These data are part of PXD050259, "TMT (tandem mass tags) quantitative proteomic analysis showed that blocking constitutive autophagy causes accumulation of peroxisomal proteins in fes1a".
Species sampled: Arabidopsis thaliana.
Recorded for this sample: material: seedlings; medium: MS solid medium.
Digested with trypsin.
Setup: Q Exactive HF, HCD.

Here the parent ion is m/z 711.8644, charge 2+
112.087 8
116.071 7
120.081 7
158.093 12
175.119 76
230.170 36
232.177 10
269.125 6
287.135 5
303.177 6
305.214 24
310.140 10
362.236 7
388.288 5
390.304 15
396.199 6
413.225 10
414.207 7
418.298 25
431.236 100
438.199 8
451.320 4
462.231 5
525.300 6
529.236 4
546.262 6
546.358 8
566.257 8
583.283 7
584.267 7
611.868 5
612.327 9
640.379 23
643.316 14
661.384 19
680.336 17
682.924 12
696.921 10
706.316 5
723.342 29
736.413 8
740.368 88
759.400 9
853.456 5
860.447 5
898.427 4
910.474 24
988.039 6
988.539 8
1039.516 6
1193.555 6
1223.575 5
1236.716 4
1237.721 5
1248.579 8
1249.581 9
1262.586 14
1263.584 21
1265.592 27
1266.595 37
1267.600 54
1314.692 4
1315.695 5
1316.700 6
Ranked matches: {"[+304.2071]-GYSFTTSAER": "99%"}
Modifications: a TMTpro tag on the N-terminus; Chemical formula: C56[13C]7H96N14[15N]2O21; Theoretical neutral mass: 1421.7111 Da; Precursor error: +2.2 ppm; Cleavages seen: 7 of 9; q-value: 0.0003; Protein's organism: Arabidopsis thaliana; Neutral mass: 1421.714 Da
Peak identities: 175.119 y1; 462.231 y4; 898.427 y8; 362.236 b1; 525.300 b2; 612.327 b3; 759.400 b4; 860.447 b5; 158.093 y1-NH3; 287.135 y2-NH3; 112.087 imm(R-NH3); 120.081 imm(F); 305.214 intact tag